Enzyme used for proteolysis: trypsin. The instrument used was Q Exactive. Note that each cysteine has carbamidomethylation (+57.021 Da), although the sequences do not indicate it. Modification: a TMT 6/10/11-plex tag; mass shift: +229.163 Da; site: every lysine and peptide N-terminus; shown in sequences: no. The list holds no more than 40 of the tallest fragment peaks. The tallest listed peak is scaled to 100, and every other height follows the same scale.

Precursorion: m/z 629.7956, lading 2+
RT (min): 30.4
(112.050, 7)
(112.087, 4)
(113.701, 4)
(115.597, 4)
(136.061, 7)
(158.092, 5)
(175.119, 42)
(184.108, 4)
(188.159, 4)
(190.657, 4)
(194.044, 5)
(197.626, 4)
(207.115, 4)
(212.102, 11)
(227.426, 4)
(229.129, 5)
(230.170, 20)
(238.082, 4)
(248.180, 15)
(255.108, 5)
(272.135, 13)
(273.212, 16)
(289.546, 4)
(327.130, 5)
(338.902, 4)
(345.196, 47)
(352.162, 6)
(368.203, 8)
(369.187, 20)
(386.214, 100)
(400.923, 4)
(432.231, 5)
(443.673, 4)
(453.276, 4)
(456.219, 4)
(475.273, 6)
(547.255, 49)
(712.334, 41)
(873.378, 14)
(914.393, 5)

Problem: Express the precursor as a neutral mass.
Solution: 1257.577 Da, obtained as 2 × (m/z − 1.00728).

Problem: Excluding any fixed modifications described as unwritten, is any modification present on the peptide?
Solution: Yes, modified as follows: deamidation on N1.

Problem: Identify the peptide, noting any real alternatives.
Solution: N[+0.9840]SDPNDPNR 98%

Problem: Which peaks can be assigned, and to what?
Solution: 175.119: y1, 386.214: y3, 712.334: y6, 914.393: y8, 345.196: b1, 432.231: b2, 547.255: b3, 873.378: b6, 158.092: y1-NH3, 272.135: y2-NH3, 368.203: y3-H2O, 369.187: y3-NH3, 184.108: internal PN-CO, 212.102: internal PN, 327.130: internal DPN, 112.087: imm(R-NH3), 230.170: tag ion

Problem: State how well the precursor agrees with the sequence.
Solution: The expected m/z is 629.7967, making the error -1.7 ppm.

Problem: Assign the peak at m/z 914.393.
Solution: mz=914.393; ion=y8; description=the last 8 residues (SDPNDPNR), charge 1+

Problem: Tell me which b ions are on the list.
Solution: b1, b2, b3 and b6.